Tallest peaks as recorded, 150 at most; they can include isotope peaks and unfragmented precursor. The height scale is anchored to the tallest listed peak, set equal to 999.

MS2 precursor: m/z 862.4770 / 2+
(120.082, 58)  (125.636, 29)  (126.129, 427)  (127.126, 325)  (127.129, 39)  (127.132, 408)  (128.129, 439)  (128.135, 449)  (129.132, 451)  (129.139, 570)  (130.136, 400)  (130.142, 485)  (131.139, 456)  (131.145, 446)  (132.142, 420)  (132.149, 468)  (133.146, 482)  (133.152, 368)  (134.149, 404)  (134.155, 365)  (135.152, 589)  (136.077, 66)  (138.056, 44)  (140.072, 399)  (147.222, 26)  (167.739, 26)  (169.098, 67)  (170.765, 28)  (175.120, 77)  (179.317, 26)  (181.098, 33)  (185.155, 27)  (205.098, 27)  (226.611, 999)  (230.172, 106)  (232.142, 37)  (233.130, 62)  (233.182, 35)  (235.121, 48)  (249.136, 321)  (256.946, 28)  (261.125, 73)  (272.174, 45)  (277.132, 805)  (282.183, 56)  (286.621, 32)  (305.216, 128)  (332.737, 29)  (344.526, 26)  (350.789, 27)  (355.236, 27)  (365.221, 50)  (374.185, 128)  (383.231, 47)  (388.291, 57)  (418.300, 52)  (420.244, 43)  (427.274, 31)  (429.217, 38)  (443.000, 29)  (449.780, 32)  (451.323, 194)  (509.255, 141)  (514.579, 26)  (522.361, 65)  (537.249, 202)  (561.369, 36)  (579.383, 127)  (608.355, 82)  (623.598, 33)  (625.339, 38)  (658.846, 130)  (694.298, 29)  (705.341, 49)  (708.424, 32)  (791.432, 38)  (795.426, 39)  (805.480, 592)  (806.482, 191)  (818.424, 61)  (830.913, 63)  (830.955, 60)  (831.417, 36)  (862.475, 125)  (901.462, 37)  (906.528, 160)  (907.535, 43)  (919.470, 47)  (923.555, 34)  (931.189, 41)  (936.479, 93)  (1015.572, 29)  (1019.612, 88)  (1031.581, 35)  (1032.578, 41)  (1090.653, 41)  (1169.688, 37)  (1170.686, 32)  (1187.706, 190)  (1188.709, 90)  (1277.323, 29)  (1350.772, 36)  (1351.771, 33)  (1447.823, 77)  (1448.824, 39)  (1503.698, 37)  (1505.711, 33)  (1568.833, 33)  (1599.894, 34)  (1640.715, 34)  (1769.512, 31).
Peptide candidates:
1) [Acetyl]-PHPYPALTPEQK[TMTpro] - 99%
Formula: C74[13C]7H123N17[15N]2O22 | Monoisotopic mass: 1722.9266 Da | Precursor mass error: +7.5 ppm | Matched intensity: 80% | Bond coverage: 11 of 11 | Protein match: Fructose-bisphosphate aldolase A (Aldoa, P05064) | Location: 2-13 | Taxon: Mus musculus | Observed mass: 1722.939 Da | Order taken from the database: none
Peak identities: b2 at 277.13; y4 at 805.48; reporter ion at 135.15; reporter ion at 129.14; reporter ion at 130.14; reporter ion at 133.15; reporter ion at 132.15; reporter ion at 131.14; reporter ion at 129.13; reporter ion at 128.14; reporter ion at 131.15; reporter ion at 128.13; reporter ion at 126.13; reporter ion at 132.14; reporter ion at 127.13; reporter ion at 134.15; reporter ion at 130.14; b1 at 140.07; reporter ion at 133.15; reporter ion at 134.16; reporter ion at 127.13; a2 at 249.14; b4 at 537.25; y1 at 451.32; y4 isotope at 806.48; y8 at 1187.71; y5 at 906.53; a4 at 509.26; b3 at 374.19; cleaved tag at 305.22; y2 at 579.38; precursor^2+ at 862.48; y8 isotope at 1188.71; y6 at 1019.61; y10 at 1447.82; internal PY at 261.13; internal PA at 169.10; imm Y at 136.08; internal PY-CO at 233.13; b7 at 818.42; internal PAL at 282.18; b6 at 705.34; internal HP at 235.12; internal PALT at 383.23; b8 at 919.47; y5 isotope at 907.54; y7 at 1090.65; reporter ion at 127.13; y10 isotope at 1448.82; internal PYPA at 429.22; y8-H2O at 1169.69; b8-H2O at 901.46; y9 at 1350.77; y2-H2O at 561.37; y9 isotope at 1351.77; y3 at 708.42; y8-H2O isotope at 1170.69

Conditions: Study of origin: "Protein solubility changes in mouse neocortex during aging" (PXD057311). The specimen is from Mus musculus. Recorded for this sample: run type: fraction series; material: neocortex; fraction: basic pH fraction 54. Digestion of the proteins employed trypsin. MS2 spectra: HCD, acquired on Orbitrap Exploris 480.